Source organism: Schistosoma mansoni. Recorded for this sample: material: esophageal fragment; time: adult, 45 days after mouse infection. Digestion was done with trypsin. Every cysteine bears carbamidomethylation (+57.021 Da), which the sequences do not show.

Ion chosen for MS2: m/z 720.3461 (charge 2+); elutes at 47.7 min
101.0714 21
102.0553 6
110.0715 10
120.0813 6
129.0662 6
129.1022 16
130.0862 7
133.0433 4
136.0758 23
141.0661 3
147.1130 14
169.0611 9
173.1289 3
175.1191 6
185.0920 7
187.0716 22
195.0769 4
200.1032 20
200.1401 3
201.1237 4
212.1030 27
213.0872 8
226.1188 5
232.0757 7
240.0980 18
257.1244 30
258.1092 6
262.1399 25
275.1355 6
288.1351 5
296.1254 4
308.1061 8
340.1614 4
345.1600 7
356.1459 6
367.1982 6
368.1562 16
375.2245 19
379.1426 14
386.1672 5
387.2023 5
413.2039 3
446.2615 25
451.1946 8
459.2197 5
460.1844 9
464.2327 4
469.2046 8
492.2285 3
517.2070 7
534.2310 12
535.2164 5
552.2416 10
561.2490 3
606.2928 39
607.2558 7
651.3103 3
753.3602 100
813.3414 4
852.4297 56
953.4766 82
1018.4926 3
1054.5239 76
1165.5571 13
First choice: EGAQTTVFCALDK
P(correct): 99%
Close rivals: none
Formula: C61H98N16O22S
Calculated monoisotopic mass: 1438.6762 Da
Error: +1.0 ppm
Bond coverage: 11 of 12
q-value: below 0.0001
Observed mass: 1438.678 Da
Ions assigned:
- 101.07: immonium Q
- 102.06: a(1)
- 120.08: immonium F
- 129.07: int GA
- 129.10: y(1)-H2O
- 130.09: y(1)-NH3
- 133.04: immonium C(cam)
- 147.11: y(1)
- 169.06: b(2)-H2O
- 173.13: int TV-CO
- 187.07: b(2)
- 200.10: int AQ
- 201.12: int TV
- 232.08: int CA
- 240.10: b(3)-H2O
- 257.12: int GAQ
- 258.11: b(3)
- 262.14: y(2)
- 308.11: int FC
- 345.16: int CAL
- 368.16: b(4)-H2O
- 375.22: y(3)
- 379.14: int FCA
- 386.17: b(4)
- 446.26: y(4)
- 460.18: int CALD
- 469.20: b(5)-H2O
- 492.23: int FCAL
- 606.29: y(5)
- 753.36: y(6)
- 852.43: y(7)
- 953.48: y(8)
- 1054.52: y(9)
- 1165.56: y(10)-NH3